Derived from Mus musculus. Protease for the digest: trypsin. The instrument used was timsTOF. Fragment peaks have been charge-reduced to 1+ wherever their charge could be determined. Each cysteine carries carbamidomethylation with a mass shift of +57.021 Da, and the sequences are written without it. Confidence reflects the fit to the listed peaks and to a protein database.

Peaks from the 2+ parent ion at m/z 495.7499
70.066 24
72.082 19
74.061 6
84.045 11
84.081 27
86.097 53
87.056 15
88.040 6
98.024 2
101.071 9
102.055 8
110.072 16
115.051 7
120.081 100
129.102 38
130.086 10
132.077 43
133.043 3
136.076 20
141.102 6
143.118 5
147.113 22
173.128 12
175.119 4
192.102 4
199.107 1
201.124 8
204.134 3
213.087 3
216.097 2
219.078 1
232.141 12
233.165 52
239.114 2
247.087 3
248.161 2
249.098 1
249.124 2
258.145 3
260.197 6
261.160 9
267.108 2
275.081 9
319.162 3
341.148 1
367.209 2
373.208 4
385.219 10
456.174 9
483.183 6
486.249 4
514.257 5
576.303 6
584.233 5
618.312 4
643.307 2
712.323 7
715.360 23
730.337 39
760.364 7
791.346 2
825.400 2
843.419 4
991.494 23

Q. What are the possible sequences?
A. {"FLSEEHTK": 0.99}

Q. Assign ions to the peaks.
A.
ion	m/z
y1	147.113
y2	248.161
y3	385.219
y4	514.257
y5	643.307
y6	730.337
y7	843.419
b2	261.160
y1-18	129.102
y1-17	130.086
y3-18	367.209
y4-17^2	249.124
y6-18	712.323
a2	233.165
internal LS-28	173.128
internal LS	201.124
internal HT	239.114
internal EH-18	249.098
internal EH	267.108
internal SEEH	483.183
imm(T)	74.061
imm(E-18)	84.045
imm(K-17)	84.081
imm(L/I)	86.097
imm(E)	102.055
imm(H)	110.072
imm(F)	120.081

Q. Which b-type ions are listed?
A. b2.

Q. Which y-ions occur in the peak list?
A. y1, y2, y3, y4, y5, y6 and y7.